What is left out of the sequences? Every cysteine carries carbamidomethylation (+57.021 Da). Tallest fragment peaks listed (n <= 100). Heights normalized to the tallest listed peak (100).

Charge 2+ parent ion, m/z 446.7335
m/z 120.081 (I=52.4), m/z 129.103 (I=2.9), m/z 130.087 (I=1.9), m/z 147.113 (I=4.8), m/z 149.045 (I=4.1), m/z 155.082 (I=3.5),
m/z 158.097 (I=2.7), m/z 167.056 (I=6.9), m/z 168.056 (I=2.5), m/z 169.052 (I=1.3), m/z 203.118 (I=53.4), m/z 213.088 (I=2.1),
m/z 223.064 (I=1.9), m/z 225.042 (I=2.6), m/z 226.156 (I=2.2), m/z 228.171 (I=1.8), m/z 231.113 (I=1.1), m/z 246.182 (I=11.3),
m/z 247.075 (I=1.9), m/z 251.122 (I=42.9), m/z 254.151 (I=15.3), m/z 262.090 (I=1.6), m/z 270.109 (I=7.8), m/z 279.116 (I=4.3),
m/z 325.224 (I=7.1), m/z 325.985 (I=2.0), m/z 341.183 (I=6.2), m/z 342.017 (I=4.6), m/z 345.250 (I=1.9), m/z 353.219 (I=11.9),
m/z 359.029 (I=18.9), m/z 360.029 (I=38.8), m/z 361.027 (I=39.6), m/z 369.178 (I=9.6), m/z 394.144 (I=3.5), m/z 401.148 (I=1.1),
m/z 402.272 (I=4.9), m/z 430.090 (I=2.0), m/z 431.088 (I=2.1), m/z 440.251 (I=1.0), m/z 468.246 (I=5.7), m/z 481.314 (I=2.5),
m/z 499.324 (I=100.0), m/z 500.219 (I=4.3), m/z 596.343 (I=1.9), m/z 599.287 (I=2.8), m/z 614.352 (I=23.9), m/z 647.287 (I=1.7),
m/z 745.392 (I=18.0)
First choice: FMDPGVVK 99%
Chemical formula: C41H65N9O11S
Mass error: +0.0 ppm
Matched intensity: 60%
Cleavages seen: 7 of 7
Taxon: Trichoplusia ni
Measured neutral mass: 891.452 Da
Order not fixed by the main ion series: none
Annotated peaks: {"120.08": "immonium F", "129.10": "y1-H2O", "130.09": "y1-NH3", "147.11": "y1", "155.08": "int. PG", "213.09": "int. DP", "228.17": "y2-H2O", "246.18": "y2", "247.08": "int. MD", "251.12": "a2", "254.15": "int. PGV", "270.11": "int. DPG", "279.12": "b2", "345.25": "y3", "353.22": "int. PGVV", "369.18": "int. DPGV", "394.14": "b3", "401.15": "int. MDPG", "402.27": "y4", "499.32": "y5", "596.34": "y6-H2O", "614.35": "y6", "647.29": "b6", "745.39": "y7"}

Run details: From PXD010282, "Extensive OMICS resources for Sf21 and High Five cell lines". Organisms in this study: Spodoptera frugiperda and Trichoplusia ni. Experimental condition: strain: High Five; material: cells; extract: tryptic peptides, high pH reversed-phase prefractionated; method: MaxQuant Andromeda peak list, HCD FTMS. Digest: trypsin. Multiply charged fragments may be listed at their singly charged m/z, since the data were charge-deconvoluted.